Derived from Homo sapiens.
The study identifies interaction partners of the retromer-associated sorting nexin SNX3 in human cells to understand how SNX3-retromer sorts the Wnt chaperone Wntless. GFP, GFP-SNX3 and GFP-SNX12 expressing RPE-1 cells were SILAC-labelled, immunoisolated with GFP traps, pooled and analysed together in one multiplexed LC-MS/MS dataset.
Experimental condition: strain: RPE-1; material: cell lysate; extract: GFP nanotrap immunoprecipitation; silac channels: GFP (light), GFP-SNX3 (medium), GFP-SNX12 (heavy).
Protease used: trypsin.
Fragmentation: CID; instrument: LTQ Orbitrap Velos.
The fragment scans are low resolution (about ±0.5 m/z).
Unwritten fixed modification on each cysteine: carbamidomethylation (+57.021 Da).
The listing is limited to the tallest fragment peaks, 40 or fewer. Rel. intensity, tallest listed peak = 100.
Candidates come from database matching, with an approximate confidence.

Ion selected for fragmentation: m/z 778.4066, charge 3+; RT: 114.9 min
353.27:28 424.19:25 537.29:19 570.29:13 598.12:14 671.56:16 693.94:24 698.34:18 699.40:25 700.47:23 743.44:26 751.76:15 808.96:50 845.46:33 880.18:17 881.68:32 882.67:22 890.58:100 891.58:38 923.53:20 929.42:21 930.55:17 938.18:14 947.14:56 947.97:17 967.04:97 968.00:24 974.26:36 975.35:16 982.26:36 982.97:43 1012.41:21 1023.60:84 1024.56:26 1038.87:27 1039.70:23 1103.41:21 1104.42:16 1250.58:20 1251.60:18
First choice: QQLALYTEK(+8.01)FEEFQNTLSK(+8.01) (confidence 0.99)
Elemental formula: C93[13C]12H161N21[15N]4O34 | Calculated mass: 2332.1922 Da | Matched intensity: 47% | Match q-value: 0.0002 | Source protein: Alpha-taxilin (TXLNA, P40222) | Protein's organism: Homo sapiens | Residues the ladder does not order: A4-L5, T7-E8, N15-K19
Peak assignments:
- 570.29: y5
- 698.34: y6
- 845.46: y7
- 974.26: y8
- 1103.41: y9
- 1250.58: y10
- 693.94: y11 2+
- 808.96: y13 2+
- 890.58: y14 2+
- 982.97: y16 2+
- 1038.87: y17 2+
- 424.19: b4-NH3
- 537.29: b5-NH3
- 929.42: b8-H2O
- 947.14: y15 2+ or b8
- 975.35: y8 isotope
- 1104.42: y9 isotope
- 1251.60: y10 isotope